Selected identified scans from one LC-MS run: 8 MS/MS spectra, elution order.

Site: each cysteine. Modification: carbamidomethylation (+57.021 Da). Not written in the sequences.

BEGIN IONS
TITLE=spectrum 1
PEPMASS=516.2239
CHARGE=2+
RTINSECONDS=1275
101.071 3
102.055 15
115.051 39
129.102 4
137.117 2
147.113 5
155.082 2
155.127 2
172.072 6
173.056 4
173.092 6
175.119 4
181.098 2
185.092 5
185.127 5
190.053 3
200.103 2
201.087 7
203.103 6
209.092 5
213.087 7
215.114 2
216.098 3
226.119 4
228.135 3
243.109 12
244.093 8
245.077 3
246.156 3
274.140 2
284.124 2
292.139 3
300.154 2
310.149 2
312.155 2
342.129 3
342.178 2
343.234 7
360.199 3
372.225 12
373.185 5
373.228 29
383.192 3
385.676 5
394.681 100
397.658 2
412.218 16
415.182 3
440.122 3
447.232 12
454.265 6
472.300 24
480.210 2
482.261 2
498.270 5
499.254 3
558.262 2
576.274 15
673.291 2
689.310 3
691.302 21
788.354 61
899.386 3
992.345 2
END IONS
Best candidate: [Carbamyl]-AEPDESNAR - high, 99%
Fragment ions: 102.055 (imm(E)) | 115.051 (b1) | 175.119 (y1) | 185.092 (PD-CO internal) | 213.087 (PD internal) | 215.114 (y4-H2O(2+)) | 216.098 (a2) | 244.093 (b2) | 245.077 (DE internal) | 246.156 (y2) | 342.129 (EPD internal) | 360.199 (y3) | 385.676 (y7-H2O(2+)) | 394.681 (y7(2+)) | 447.232 (y4) | 558.262 (y5-H2O) | 576.274 (y5) | 673.291 (y6-H2O) | 691.302 (y6) | 788.354 (y7) | 899.386 (y8-H2O)

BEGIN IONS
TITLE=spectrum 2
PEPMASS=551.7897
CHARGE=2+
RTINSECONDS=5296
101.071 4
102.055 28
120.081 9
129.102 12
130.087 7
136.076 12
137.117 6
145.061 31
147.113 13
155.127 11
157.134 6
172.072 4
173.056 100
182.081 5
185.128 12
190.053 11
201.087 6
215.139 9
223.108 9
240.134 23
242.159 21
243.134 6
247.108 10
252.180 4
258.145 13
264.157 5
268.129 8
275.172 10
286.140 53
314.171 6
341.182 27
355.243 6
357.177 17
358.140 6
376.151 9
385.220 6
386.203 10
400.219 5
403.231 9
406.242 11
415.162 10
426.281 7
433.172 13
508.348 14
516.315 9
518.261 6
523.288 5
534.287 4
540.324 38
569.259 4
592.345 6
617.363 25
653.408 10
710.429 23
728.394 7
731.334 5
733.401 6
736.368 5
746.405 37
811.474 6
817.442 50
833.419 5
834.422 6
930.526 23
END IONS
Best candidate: [Carbamyl]-ELAETLQQK - high, 99%
Fragment ions: 101.071 (imm(Q)) | 102.055 (imm(E)) | 129.102 (y1-H2O) | 130.087 (y1-NH3) | 145.061 (a1) | 147.113 (y1) | 157.134 (LA-CO internal) | 173.056 (b1) | 185.128 (LA internal) | 201.087 (AE internal) | 215.139 (TL internal) | 258.145 (a2) | 268.129 (b2-H2O) | 275.172 (y2) | 286.140 (b2) | 314.171 (LAE internal) | 357.177 (b3) | 385.220 (y3-H2O) | 386.203 (y3-NH3) | 400.219 (y7-H2O(2+)) | 403.231 (y3) | 516.315 (y4) | 569.259 (b5-H2O) | 617.363 (y5) | 728.394 (y6-H2O) | 746.405 (y6) | 817.442 (y7) | 930.526 (y8)

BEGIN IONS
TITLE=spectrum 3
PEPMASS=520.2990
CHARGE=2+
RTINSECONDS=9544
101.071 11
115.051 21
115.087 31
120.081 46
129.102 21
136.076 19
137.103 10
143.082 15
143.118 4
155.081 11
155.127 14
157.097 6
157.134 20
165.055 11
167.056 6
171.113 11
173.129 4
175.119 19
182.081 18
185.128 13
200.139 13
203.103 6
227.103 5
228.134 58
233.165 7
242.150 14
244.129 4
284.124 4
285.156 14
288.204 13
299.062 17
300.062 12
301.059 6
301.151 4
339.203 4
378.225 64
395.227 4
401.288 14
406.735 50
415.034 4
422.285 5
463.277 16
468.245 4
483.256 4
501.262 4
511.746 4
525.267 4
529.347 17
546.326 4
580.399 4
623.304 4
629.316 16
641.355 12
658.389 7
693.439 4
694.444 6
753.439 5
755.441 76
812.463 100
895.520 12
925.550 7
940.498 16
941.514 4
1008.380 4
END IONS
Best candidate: [Carbamyl]-ALGPEQLLR - high, 99%
Fragment ions: 101.071 (imm(Q)) | 115.051 (b1) | 143.118 (LG-CO internal) | 155.081 (GP internal) | 171.113 (LG internal) | 175.119 (y1) | 200.139 (a2) | 227.103 (PE internal) | 228.134 (b2) | 242.150 (QL internal) | 284.124 (GPE internal) | 285.156 (b3) | 288.204 (y2) | 378.225 (y6(2+)) | 401.288 (y3) | 406.735 (y7(2+)) | 463.277 (y8(2+)) | 468.245 (PEQL internal) | 529.347 (y4) | 658.389 (y5) | 755.441 (y6) | 812.463 (y7) | 925.550 (y8)

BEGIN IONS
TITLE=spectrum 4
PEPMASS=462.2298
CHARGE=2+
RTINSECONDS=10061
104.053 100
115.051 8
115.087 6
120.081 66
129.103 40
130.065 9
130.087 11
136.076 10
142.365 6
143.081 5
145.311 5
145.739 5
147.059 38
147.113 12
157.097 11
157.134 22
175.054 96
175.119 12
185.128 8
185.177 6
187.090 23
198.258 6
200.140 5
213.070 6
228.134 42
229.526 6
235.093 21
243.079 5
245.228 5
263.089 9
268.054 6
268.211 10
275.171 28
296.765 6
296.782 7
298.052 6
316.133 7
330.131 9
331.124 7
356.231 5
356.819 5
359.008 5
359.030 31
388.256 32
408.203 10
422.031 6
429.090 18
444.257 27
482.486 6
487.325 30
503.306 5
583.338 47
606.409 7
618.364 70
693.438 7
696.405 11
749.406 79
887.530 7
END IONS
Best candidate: [Carbamyl]-MMMVLGAK - high, 99%
Fragment ions: 104.053 (imm(M)) | 129.103 (y1-H2O) | 130.087 (y1-NH3) | 147.059 (a1) | 147.113 (y1) | 175.054 (b1) | 200.140 (y2-H2O) | 235.093 (MM-CO internal) | 263.089 (MM internal) | 275.171 (y3) | 388.256 (y4) | 487.325 (y5) | 618.364 (y6) | 749.406 (y7)

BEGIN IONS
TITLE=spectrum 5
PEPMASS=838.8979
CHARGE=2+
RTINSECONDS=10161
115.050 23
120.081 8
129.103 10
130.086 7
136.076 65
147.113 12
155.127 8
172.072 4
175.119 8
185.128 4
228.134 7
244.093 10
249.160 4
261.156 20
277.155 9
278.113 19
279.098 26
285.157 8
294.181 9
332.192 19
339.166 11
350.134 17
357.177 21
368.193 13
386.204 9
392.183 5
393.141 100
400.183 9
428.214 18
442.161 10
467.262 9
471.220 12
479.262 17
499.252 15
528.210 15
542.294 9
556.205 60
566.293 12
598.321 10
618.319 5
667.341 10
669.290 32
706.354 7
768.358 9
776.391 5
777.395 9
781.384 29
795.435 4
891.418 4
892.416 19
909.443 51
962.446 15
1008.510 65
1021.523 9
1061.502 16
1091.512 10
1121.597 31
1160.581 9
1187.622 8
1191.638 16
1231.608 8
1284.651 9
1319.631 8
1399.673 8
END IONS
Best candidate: [Carbamyl]-AYDYLVQNTSFANK - high, 99%
Fragment ions: 115.050 (b1) | 120.081 (imm(F)) | 129.103 (y1-H2O) | 130.086 (y1-NH3) | 136.076 (imm(Y)) | 147.113 (y1) | 228.134 (VQ internal) | 249.160 (YL-CO internal) | 261.156 (y2) | 277.155 (YL internal) | 278.113 (b2) | 279.098 (YD internal) | 332.192 (y3) | 392.183 (DYL internal) | 393.141 (b3) | 442.161 (YDY internal) | 479.262 (y4) | 528.210 (a4) | 556.205 (b4) | 566.293 (y5) | 667.341 (y6) | 669.290 (b5) | 768.358 (b6) | 781.384 (y7) | 892.416 (y8-NH3) | 909.443 (y8) | 1008.510 (y9) | 1121.597 (y10) | 1284.651 (y11) | 1399.673 (y12)

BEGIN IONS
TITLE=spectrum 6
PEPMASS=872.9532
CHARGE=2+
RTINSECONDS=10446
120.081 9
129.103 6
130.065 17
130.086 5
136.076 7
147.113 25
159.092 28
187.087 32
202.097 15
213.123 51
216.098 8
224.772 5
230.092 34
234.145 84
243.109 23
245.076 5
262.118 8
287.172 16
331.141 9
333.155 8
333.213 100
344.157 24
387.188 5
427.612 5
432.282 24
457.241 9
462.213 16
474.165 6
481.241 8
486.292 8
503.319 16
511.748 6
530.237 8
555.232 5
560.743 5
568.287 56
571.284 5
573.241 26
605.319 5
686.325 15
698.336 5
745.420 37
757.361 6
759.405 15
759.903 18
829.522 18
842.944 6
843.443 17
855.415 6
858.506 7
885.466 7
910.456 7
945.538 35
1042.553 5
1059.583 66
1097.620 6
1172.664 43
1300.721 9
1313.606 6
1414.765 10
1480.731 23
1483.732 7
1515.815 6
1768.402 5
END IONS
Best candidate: [Carbamyl]-WTNQLNSLNQAVVSK - high, 99%
Fragment ions: 129.103 (y1-H2O) | 130.086 (y1-NH3) | 147.113 (y1) | 159.092 (imm(W)) | 202.097 (a1) | 216.098 (TN internal) | 230.092 (b1) | 234.145 (y2) | 243.109 (NQ internal) | 331.141 (b2) | 333.213 (y3) | 344.157 (TNQ internal) | 432.282 (y4) | 457.241 (TNQL internal) | 486.292 (y5-NH3) | 503.319 (y5) | 555.232 (b4-H2O) | 573.241 (b4) | 686.325 (b5) | 745.420 (y7) | 858.506 (y8) | 945.538 (y9) | 1042.553 (y10-NH3) | 1059.583 (y10) | 1172.664 (y11) | 1300.721 (y12) | 1414.765 (y13) | 1515.815 (y14)

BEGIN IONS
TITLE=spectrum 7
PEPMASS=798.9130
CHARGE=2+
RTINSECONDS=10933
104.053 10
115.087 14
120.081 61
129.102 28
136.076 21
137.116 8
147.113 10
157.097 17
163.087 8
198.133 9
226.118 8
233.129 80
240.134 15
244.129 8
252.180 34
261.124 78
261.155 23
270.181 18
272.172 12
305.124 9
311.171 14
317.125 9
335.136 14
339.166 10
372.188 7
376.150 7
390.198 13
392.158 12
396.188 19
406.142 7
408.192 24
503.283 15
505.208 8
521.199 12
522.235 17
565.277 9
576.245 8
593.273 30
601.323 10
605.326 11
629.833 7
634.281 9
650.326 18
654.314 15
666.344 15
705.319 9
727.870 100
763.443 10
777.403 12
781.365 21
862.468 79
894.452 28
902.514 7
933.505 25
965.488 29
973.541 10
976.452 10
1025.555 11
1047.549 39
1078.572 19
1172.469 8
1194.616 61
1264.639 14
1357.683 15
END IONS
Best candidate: [Carbamyl]-VPYFNAPVYLENK - fairly high, 90%
Fragment ions: 115.087 (a1) | 120.081 (imm(F)) | 129.102 (y1-H2O) | 136.076 (imm(Y)) | 147.113 (y1) | 233.129 (PY-CO internal) | 240.134 (b2) | 244.129 (y2-NH3) | 261.124 (PY internal) | 261.155 (y2) | 372.188 (y3-H2O) | 390.198 (y3) | 408.192 (PYF internal) | 503.283 (y4) | 522.235 (PYFN internal) | 593.273 (PYFNA internal) | 666.344 (y5) | 727.870 (y12(2+)) | 862.468 (y7) | 933.505 (y8) | 1047.549 (y9) | 1194.616 (y10) | 1357.683 (y11)

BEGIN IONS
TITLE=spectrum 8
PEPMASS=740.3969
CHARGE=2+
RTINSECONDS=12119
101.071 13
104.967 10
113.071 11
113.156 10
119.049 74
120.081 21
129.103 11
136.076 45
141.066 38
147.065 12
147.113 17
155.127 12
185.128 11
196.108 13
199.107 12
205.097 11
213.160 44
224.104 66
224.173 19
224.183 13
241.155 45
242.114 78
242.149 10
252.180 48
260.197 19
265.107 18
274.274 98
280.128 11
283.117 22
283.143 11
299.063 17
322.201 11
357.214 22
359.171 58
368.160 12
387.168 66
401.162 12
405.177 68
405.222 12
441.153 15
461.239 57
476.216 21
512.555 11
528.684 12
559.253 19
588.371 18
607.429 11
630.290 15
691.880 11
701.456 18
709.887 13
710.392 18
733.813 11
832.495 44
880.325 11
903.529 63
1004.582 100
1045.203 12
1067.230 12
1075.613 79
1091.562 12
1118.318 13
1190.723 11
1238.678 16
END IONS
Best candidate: [Carbamyl]-PTYATAMLQSLLK - high, 99%
Fragment ions: 101.071 (imm(Q)) | 113.071 (a1) | 129.103 (y1-H2O) | 136.076 (imm(Y)) | 141.066 (b1) | 147.113 (y1) | 224.104 (b2-H2O) | 242.114 (b2) | 242.149 (LQ internal) | 260.197 (y2) | 387.168 (b3-H2O) | 405.177 (b3) | 476.216 (b4) | 559.253 (b5-H2O) | 588.371 (y5) | 630.290 (b6-H2O) | 701.456 (y6) | 832.495 (y7) | 903.529 (y8) | 1004.582 (y9) | 1075.613 (y10) | 1238.678 (y11)

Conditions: This sample is of Homo sapiens origin. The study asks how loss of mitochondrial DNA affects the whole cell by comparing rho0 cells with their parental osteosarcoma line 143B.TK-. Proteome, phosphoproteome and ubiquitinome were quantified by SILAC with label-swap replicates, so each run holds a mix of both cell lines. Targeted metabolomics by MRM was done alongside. Sample details: material: cells; strain: 143B.TK- and its rho0 derivative (mixed); method: SILAC labelling, Q Exactive; silac mix: rho0 cells versus parental 143B.TK- cells. Proteins were cut into peptides with trypsin. Acquired with HCD fragmentation.